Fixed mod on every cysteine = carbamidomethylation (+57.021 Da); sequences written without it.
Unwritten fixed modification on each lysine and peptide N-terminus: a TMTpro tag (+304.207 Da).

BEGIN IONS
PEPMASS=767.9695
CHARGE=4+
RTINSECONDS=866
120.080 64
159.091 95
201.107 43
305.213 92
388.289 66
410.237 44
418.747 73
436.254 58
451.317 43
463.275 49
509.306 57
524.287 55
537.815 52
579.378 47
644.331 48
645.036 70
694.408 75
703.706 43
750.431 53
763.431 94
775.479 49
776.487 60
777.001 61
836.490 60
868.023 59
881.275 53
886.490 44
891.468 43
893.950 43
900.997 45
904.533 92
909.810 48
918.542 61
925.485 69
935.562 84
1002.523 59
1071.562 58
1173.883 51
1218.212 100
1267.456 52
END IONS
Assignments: y(1) = 451.317; y(3) = 579.378; y(6) = 904.533; b(2) = 509.306; b(5) = 836.490; b(5)++ = 418.747; b(6) = 935.562; b(5)-NH3++ = 410.237; b(6)-NH3 = 918.542; b(8)-NH3++ = 537.815; b(12)-H2O++ = 694.408; imm F = 120.080; intact tag = 305.213
Proposed peptide: GFLR[+0.9840]GVVGGVTGIITKPVEGAK
Confidence in the match: 0.40
Close rivals: something else (0.60)
Measured neutral mass: 3067.849 Da

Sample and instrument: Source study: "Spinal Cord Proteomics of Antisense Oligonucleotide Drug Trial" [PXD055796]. The sample under study is from Homo sapiens. Sample details: run type: fraction series; material: spinal cord tissue; extract: high-pH reversed-phase peptide fraction; fraction: 55. Proteins were digested with trypsin. Recorded with HCD fragmentation (instrument: Orbitrap Astral).